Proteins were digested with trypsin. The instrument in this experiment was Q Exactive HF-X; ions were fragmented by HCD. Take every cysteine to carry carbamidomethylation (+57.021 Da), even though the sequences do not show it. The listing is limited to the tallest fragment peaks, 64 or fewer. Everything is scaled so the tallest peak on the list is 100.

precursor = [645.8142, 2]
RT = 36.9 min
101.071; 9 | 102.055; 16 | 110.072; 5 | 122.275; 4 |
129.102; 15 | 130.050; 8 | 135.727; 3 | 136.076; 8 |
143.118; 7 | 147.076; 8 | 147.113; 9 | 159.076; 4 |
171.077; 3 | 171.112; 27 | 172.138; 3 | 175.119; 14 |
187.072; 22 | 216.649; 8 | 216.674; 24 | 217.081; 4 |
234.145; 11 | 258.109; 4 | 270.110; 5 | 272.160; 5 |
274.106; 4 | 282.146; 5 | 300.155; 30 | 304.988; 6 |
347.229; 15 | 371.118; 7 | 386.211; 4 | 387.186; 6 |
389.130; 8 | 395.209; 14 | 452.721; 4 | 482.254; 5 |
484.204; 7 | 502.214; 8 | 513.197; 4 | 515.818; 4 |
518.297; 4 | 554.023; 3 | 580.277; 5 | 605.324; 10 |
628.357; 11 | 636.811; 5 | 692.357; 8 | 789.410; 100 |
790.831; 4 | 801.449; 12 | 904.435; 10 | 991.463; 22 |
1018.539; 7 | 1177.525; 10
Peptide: LGESDPSSETLR (0.99)
Modifications: none
Precursor error: +3.0 ppm
Share of listed intensity explained: 62%
Bonds covered: 9 of 11
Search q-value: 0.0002
Precursor neutral mass: 1289.614 Da
Order taken from the database: E9-L11
Matched peaks:
789.410  y7
300.155  b3
171.112  b2
991.463  y9
187.072  int GE
102.055  imm(E)
395.209  y7 2+
175.119  y1
605.324  y5
1177.525  y11
904.435  y8
502.214  b5
692.357  y6
389.130  int GESD
143.118  a2
484.204  b5-H2O
387.186  b4
272.160  a3
282.146  b3-H2O
636.811  prec-H2O 2+
159.076  int GE-CO
452.721  y8 2+
217.081  int ES
518.297  y4